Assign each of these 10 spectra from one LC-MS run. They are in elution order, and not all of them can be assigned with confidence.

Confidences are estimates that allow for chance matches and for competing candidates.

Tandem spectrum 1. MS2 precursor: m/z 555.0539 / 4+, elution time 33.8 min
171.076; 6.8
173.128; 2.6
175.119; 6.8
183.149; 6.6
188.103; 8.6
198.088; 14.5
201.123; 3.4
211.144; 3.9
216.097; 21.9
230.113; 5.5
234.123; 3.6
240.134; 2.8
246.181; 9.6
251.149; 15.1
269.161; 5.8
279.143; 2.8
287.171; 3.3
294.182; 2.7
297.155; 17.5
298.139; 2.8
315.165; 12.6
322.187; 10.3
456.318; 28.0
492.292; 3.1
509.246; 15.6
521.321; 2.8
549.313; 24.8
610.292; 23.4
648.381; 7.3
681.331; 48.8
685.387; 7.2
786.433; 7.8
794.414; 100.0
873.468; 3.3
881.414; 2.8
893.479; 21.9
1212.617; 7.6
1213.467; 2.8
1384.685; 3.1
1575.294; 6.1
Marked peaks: 246.181 y2; 456.318 y4; 685.387 y6; 786.433 y7; 873.468 y8; 1212.617 y11; 251.149 b2; 322.187 b3; 492.292 b5; 549.313 b6; 648.381 b7; 521.321 a6
Candidate peptides:
1. LHAVAGVTQKPNQSTNDPIVK | 99%

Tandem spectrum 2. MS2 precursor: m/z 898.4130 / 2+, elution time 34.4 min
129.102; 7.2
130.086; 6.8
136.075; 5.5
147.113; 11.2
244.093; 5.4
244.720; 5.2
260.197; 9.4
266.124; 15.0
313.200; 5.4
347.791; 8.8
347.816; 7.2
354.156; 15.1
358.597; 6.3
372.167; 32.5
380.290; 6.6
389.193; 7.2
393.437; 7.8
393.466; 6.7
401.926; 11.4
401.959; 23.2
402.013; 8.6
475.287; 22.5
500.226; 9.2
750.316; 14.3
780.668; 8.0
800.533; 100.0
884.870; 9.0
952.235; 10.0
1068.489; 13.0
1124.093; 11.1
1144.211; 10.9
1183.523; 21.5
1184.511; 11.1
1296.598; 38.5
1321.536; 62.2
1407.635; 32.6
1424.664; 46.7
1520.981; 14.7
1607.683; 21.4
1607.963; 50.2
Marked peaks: 147.113 y1; 260.197 y2; 475.287 y4; 1068.489 y9; 1183.523 y10; 1296.598 y11; 1424.664 y12; 372.167 b3; 500.226 b4; 1321.536 b11; 129.102 y1-H2O; 130.086 y1-NH3; 1407.635 y12-NH3; 354.156 b3-H2O; 244.093 int. EN; 266.124 int. HQ; 136.075 Y immonium
Candidate peptides:
1. AYHQLDENNVDSQLK and a sodium ion in place of a proton (+21.982 Da), position not fixed by the fragments | 90%

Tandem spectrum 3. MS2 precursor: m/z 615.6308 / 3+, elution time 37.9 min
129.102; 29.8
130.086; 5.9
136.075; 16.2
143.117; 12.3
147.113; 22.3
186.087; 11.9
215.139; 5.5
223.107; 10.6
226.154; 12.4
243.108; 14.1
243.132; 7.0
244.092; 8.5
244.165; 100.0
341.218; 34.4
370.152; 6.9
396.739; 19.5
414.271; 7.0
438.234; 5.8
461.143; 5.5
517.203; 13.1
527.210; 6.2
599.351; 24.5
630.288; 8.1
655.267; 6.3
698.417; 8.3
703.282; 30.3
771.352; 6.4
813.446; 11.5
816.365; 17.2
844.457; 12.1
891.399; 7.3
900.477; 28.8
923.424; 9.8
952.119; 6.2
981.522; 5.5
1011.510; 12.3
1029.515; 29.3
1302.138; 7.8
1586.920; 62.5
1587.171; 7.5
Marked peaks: 147.113 y1; 244.165 y2; 414.271 y4; 599.351 y6; 698.417 y7; 813.446 y8; 900.477 y9; 1029.515 y10; 703.282 b6; 816.365 b7; 129.102 y1-H2O; 130.086 y1-NH3; 226.154 y2-H2O; 1011.510 y10-H2O; 186.087 int. NA; 215.139 int. IE-CO; 243.108 int. NAG; 243.132 int. IE; 244.092 int. NE; 461.143 int. NEC(cam)G
Candidate peptides:
1. (cam)-GKNEC(cam)GIESDVNAGIPK | 70%

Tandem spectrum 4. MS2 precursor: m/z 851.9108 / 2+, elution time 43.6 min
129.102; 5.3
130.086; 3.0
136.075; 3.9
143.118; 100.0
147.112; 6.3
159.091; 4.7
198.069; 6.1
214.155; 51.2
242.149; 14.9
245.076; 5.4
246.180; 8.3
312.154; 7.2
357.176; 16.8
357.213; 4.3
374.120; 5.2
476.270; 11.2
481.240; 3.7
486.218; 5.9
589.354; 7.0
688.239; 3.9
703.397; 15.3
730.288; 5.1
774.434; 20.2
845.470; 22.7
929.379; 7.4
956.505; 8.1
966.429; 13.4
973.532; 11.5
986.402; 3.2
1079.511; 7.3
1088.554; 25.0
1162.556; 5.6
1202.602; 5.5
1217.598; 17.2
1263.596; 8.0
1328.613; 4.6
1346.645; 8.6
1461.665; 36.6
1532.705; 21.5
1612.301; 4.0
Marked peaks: 147.112 y1; 246.180 y2; 476.270 y4; 589.354 y5; 703.397 y6; 774.434 y7; 845.470 y8; 973.532 y9; 1088.554 y10; 1217.598 y11; 1346.645 y12; 1461.665 y13; 1532.705 y14; 242.149 b2; 357.176 b3; 486.218 b4; 730.288 b6; 929.379 b8; 129.102 y1-H2O; 130.086 y1-NH3; 357.213 y3-H2O; 956.505 y9-NH3; 143.118 a1; 214.155 a2; 245.076 int. DE; 374.120 int. DEE
Candidate peptides:
1. (cam)-LADEEDQAANLTEVK | 75%

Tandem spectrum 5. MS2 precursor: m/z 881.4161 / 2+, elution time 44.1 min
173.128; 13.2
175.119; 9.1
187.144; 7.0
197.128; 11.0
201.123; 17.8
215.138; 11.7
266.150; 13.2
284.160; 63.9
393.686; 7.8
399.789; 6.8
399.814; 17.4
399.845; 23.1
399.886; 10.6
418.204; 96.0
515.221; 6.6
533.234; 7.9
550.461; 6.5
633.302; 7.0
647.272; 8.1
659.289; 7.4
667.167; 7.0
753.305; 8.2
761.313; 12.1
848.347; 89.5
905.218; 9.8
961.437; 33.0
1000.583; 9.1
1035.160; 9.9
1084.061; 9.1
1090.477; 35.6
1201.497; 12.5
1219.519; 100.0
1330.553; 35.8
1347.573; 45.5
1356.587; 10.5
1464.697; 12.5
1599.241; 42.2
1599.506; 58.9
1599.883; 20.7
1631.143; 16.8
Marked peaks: 175.119 y1; 418.204 y3; 533.234 y4; 647.272 y5; 761.313 y6; 848.347 y7; 961.437 y8; 1090.477 y9; 1219.519 y10; 1347.573 y11; 215.138 b2; 515.221 y4-H2O; 1201.497 y10-H2O; 1330.553 y11-NH3; 197.128 b2-H2O; 284.160 b3-H2O; 187.144 a2; 173.128 int. SI-CO; 201.123 int. SI
Candidate peptides:
1. ITSIQEELSNNN(deam)NER | 95%

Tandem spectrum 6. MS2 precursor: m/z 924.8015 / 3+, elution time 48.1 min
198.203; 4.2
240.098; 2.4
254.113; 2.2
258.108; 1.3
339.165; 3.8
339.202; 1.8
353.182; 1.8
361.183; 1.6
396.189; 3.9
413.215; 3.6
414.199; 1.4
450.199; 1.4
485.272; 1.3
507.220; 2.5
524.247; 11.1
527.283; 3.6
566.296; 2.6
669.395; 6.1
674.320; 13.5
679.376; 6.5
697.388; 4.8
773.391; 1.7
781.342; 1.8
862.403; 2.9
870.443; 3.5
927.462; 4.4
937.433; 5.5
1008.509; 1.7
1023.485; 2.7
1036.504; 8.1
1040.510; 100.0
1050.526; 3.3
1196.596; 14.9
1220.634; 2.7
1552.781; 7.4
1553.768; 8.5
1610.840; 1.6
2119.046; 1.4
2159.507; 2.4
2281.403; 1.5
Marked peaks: 361.183 y3; 674.320 y6; 773.391 y7; 870.443 y8; 927.462 y9; 1040.510 y10; 1196.596 y12; 1552.781 y16; 697.388 b8; 1220.634 b14; 1023.485 y10-NH3; 679.376 b8-H2O; 669.395 a8; 240.098 int. P(ox)GS-H2O; 258.108 int. P(ox)GS; 339.165 int. P(ox)GPA; 396.189 int. P(ox)GPAG; 413.215 int. VGQQ; 414.199 int. P(ox)GSVG; 524.247 int. P(ox)GPAGQ; 527.283 int. P(ox)GTVGV
Candidate peptides:
1. GLP(ox)GTVGVP(ox)GPAGQP(ox)GSVGVP(ox)GPVGQQGER | 35%

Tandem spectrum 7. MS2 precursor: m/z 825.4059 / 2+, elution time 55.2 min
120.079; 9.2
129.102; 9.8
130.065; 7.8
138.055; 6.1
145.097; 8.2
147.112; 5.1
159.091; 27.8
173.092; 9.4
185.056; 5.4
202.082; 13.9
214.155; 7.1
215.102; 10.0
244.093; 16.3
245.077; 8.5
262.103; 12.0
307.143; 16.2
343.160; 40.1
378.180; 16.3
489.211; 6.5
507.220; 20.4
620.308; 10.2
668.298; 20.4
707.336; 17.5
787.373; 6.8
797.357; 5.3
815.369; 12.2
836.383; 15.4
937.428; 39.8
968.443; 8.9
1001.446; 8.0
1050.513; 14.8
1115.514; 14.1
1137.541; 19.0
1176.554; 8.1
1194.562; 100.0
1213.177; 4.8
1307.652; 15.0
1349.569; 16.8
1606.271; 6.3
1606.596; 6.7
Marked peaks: 147.112 y1; 307.143 y2; 378.180 y3; 507.220 y4; 620.308 y5; 707.336 y6; 836.383 y7; 937.428 y8; 1050.513 y9; 1137.541 y10; 1194.562 y11; 1307.652 y12; 215.102 b2; 343.160 b3; 129.102 y1-H2O; 489.211 y4-H2O; 1176.554 y11-H2O; 244.093 int. N(deam)Q
Candidate peptides:
1. VN(deam)QIGSLTESIEAC(cam)K | 98%

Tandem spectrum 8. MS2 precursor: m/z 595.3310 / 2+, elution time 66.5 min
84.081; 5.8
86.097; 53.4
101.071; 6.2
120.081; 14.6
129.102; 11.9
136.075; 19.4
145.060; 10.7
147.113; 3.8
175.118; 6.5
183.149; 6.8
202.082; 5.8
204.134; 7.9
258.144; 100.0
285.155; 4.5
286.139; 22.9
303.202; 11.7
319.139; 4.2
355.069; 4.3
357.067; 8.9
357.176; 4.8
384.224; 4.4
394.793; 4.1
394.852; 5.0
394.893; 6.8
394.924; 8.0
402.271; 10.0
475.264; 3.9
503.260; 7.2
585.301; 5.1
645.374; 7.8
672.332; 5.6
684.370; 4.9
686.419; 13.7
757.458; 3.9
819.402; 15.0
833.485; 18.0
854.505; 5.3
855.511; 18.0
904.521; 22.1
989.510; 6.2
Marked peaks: 147.113 y1; 204.134 y2; 303.202 y3; 402.271 y4; 686.419 y7; 833.485 y8; 904.521 y9; 286.139 b2; 357.176 b3; 129.102 y1-H2O; 145.060 a1; 258.144 a2; 285.155 int. GNI; 319.139 int. FGN; 384.224 int. GNIV; 84.081 K-NH3 immonium; 86.097 L/I immonium; 120.081 F immonium
Candidate peptides:
1. (cam)-DLAFGNIVVGK | 65%

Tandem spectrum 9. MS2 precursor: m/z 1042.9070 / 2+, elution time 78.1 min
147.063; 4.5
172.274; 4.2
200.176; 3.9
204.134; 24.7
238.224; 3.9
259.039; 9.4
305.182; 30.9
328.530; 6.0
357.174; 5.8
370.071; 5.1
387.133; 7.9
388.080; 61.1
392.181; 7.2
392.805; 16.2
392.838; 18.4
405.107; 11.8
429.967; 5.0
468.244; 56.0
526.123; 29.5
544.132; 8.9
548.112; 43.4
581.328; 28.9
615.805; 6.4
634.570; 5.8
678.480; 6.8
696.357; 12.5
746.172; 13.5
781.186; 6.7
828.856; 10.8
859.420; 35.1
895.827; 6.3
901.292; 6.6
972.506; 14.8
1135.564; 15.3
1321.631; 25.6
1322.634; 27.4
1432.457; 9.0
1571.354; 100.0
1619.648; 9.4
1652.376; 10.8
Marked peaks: 204.134 y2; 305.182 y3; 468.244 y4; 581.328 y5; 696.357 y6; 859.420 y7; 972.506 y8; 1135.564 y9; 1321.631 y11; 259.039 b2; 388.080 b3; 548.112 b4; 370.071 b3-H2O; 746.172 b6-H2O; 392.181 int. IYD; 405.107 int. DEC(cam); 1322.634 y11 M+1
Candidate peptides:
1. C(pyrocam)DEC(cam)SEGEYIYDIYTGK | 75%

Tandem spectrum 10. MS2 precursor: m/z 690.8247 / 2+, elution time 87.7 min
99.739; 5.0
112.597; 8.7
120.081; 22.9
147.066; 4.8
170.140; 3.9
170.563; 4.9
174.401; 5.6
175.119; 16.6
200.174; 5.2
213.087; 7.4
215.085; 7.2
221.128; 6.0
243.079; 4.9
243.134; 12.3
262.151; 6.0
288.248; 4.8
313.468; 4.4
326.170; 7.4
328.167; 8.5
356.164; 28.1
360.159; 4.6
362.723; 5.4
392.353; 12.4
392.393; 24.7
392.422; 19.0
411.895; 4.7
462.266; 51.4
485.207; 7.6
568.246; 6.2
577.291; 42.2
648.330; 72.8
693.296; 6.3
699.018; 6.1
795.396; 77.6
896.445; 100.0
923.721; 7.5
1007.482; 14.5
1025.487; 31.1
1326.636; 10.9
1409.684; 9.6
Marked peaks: 175.119 y1; 262.151 y2; 462.266 y4; 577.291 y5; 648.330 y6; 795.396 y7; 896.445 y8; 1025.487 y9; 243.079 b2; 356.164 b3; 485.207 b4; 1007.482 y9-H2O; 568.246 b5-H2O; 215.085 a2; 328.167 a3; 243.134 int. LE; 120.081 F immonium
Candidate peptides:
1. C(pyrocam)VLETFADSLSR | 75%

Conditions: The sample material stems from Schistosoma mansoni. Sample conditions: material: esophageal fragment of adult worm; time: adult, 45 days after mouse infection. The protease used was trypsin. Instrument: Q Exactive HF.